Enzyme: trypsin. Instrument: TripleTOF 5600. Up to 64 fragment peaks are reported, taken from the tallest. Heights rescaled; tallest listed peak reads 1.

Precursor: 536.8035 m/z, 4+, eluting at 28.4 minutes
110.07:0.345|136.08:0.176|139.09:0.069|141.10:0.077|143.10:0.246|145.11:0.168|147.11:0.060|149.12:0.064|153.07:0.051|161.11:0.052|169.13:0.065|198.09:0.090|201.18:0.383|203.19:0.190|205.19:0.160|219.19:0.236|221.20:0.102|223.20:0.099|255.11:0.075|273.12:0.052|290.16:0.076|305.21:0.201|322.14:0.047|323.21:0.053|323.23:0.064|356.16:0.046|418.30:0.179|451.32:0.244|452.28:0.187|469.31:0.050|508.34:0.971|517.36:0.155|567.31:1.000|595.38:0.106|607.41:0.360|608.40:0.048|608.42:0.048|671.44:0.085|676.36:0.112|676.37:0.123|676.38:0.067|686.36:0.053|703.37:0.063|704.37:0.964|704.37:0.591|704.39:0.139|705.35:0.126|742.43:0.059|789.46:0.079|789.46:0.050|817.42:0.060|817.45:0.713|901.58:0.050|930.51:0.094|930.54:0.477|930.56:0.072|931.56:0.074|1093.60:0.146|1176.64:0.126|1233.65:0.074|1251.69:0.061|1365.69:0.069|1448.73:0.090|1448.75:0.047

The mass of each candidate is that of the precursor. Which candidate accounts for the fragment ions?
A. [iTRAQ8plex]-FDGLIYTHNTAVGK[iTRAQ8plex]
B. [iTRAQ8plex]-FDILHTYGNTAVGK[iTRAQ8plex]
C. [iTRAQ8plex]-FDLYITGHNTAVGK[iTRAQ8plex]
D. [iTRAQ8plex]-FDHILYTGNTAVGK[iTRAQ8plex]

The answer is D. In terms of matched b and y ions, the counts are 9 for A, 10 for B, 8 for C and 12 for D.

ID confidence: high
Peak identities: y1 = 451.32; y2 = 508.34; y3 = 607.41; y12²⁺ = 789.46; b1 = 452.28; b2 = 567.31; b3 = 704.37; b4 = 817.45; b5 = 930.54; b6 = 1093.60; b8 = 1251.69; b9 = 1365.69; b3-H2O = 686.36; b7-H2O = 1176.64; b8-H2O = 1233.65; b10-H2O = 1448.75; a3 = 676.37; TGN internal = 273.12; immonium H = 110.07; immonium Y = 136.08; whole tag = 305.21